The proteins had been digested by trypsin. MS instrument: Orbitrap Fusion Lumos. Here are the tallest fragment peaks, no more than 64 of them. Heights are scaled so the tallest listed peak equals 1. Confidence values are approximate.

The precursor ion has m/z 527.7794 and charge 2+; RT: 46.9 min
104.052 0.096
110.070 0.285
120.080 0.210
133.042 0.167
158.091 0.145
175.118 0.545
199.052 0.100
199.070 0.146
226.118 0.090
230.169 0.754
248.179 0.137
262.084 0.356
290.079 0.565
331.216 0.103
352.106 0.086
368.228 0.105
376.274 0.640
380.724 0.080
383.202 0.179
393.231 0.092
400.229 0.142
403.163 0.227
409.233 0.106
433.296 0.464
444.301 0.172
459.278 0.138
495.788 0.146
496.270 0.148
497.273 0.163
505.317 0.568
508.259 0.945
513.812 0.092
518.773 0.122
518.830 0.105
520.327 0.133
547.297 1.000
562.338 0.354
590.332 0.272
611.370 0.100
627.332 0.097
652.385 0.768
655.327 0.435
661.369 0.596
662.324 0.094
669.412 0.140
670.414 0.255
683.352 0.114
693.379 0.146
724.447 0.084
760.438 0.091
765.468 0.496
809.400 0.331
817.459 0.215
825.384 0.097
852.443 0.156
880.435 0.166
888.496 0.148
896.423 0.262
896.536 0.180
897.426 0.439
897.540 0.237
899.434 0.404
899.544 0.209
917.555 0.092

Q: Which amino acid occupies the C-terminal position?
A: That is arginine (R).

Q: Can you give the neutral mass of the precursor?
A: 1053.544 Da, obtained as 2 × (m/z − 1.00728).

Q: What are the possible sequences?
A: [TMT6plex]-YDFPGAR
Match confidence: probable

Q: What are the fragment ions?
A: 120.080 is imm F, 158.091 is y1-NH3+, 175.118 is y1+, 226.118 is int. PGA, 230.169 is whole tag, 383.202 is y4-NH3+, 393.231 is b1+, 400.229 is y4+, 508.259 is b2+, 518.773 is precursor-H2O++, 547.297 is y5+, 627.332 is a3+, 655.327 is b3+, 662.324 is y6+, 809.400 is b5+, 852.443 is a6+, 880.435 is b6+

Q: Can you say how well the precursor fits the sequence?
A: The computed m/z is 527.7796; the error is therefore -0.4 ppm.